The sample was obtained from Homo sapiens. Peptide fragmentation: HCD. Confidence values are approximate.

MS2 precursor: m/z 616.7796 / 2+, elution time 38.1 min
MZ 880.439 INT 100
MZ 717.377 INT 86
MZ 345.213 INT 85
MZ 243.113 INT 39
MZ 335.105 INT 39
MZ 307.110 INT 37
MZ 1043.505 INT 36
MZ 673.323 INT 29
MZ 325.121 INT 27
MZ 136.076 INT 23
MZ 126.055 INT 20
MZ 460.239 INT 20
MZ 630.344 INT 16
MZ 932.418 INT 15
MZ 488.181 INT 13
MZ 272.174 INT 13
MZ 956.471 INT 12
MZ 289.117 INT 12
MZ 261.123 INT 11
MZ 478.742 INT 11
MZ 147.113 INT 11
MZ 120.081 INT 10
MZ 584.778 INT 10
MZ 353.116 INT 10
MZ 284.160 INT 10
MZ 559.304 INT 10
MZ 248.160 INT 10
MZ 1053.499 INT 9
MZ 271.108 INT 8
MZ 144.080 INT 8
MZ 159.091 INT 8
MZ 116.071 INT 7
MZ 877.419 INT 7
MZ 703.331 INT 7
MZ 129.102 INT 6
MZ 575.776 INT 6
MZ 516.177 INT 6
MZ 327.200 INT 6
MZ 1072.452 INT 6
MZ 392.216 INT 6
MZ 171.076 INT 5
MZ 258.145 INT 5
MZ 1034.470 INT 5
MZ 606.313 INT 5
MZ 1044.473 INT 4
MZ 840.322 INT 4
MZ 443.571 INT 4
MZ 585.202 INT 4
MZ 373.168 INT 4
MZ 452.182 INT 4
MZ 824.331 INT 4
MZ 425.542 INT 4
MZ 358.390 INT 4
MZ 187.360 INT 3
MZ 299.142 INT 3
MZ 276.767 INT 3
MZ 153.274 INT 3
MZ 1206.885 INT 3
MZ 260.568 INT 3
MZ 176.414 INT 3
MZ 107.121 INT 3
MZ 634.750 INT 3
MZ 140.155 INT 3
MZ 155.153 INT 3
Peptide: [Acetyl]-M[Oxidation]YYSAVDPTK
ID confidence: 99%
Modified residues: acetylation on the N-terminus and oxidation on M1
Calculated mass: 1231.5431 Da
Mass error: +1.3 ppm
Intensity explained: 60%
Backbone bonds with an ion: 9 of 9
Residues whose order the peaks leave open: none
Fragment assignments:
129.10 → y1-H2O
136.08 → imm. Y
147.11 → y1
248.16 → y2
258.15 → SAV internal
289.12 → b2-CH4SO
325.12 → a2
327.20 → y3-H2O
335.11 → b2-H2O
345.21 → y3
353.12 → b2
373.17 → SAVD internal
452.18 → b3-CH4SO
460.24 → y4
488.18 → a3
516.18 → b3
559.30 → y5
584.78 → precursor-CH4SO^2
585.20 → b4-H2O
630.34 → y6
717.38 → y7
880.44 → y8
1043.51 → y9